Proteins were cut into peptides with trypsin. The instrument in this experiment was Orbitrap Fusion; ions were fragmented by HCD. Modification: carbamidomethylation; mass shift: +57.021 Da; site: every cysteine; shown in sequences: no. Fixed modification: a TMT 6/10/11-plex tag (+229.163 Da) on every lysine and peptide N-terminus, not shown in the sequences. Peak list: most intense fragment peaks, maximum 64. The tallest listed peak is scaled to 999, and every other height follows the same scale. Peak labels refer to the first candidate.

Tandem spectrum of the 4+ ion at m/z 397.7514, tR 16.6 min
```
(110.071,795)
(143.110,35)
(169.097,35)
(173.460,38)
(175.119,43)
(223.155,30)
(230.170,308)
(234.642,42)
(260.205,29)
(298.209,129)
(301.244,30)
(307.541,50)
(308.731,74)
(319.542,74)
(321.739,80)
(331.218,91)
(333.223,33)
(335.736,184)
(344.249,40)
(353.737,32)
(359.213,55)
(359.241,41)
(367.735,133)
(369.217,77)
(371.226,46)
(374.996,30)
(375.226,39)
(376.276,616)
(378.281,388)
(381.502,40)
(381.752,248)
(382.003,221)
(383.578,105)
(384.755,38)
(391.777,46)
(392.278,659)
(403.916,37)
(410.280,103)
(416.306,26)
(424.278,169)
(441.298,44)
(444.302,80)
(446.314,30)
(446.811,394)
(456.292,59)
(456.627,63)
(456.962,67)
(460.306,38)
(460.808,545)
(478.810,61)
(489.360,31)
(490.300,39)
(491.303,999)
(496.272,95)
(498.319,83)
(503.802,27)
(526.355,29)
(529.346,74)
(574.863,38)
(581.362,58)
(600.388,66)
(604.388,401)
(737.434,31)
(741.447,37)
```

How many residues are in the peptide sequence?
A total of 7 residues.

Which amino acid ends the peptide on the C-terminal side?
The residue is lysine (K).

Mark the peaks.
ion	m/z
y1 +K	376.276
y2 +D	491.303
y3 +L	604.388
y4 +H	741.447
y4++	371.226
b2++ +M(+15.99)K	367.735
b3++ +L	424.278
parent-CH4SO++++	381.752
imm(H)	110.071
cleaved tag	230.170
parent-CH4SO++++ M+1	382.003

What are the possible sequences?
M(+15.99)KLHLDK
Certainty: very strong